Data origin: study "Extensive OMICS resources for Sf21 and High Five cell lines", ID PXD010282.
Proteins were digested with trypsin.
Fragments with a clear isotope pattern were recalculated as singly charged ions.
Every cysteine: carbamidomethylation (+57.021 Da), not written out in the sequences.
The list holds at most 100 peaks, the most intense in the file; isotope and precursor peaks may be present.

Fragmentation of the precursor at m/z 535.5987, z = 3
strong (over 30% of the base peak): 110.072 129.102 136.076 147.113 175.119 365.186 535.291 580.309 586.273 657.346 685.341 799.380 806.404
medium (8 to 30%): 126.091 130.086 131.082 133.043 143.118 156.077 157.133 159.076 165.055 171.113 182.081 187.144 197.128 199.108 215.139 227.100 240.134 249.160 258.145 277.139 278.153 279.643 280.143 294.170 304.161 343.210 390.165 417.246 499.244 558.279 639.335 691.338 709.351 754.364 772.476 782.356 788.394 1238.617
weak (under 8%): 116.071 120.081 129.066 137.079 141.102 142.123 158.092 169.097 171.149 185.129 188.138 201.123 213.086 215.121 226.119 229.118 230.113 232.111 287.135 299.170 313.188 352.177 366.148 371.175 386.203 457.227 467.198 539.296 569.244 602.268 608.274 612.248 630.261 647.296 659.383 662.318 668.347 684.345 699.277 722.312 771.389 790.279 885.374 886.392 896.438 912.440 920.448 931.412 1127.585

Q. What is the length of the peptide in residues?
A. The peptide has 12 residues.

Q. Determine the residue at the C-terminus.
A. Arginine (R)

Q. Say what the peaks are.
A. 175.119 -> y1 | 304.161 -> y2 | 417.246 -> y3 | 580.309 -> y4 | 709.351 -> y5 | 806.404 -> y6 | 920.448 -> y7 | 294.170 -> b2 | 457.227 -> b3 | 229.118 -> b3^2 | 586.273 -> b4 | 685.341 -> b5 | 799.380 -> b6 | 896.438 -> b7 | 158.092 -> y1-NH3 | 287.135 -> y2-NH3 | 691.338 -> y5-H2O | 788.394 -> y6-H2O | 277.139 -> b2-NH3 | 569.244 -> b4-NH3 | 782.356 -> b6-NH3 | 558.279 -> a4 | 657.346 -> a5 | 771.389 -> a6 | 199.108 -> PE-CO internal | 227.100 -> PE internal | 390.165 -> PEY internal | 110.072 -> H immonium | 136.076 -> Y immonium | 137.079 -> Y immonium isotope

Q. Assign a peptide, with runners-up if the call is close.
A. {"HRYEVNPEYIER": 0.99}

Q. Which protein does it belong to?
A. CTP synthase (LOC118268321, A0A9R0D3D2, Spodoptera frugiperda), residues 481 to 492; it is shared, with other genes numbering 1.

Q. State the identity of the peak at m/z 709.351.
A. The peak at m/z 709.351 is assigned to y5, which represents the last 5 residues (EYIER), charge 1+.

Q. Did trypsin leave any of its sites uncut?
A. Total missed: 1 (after R2).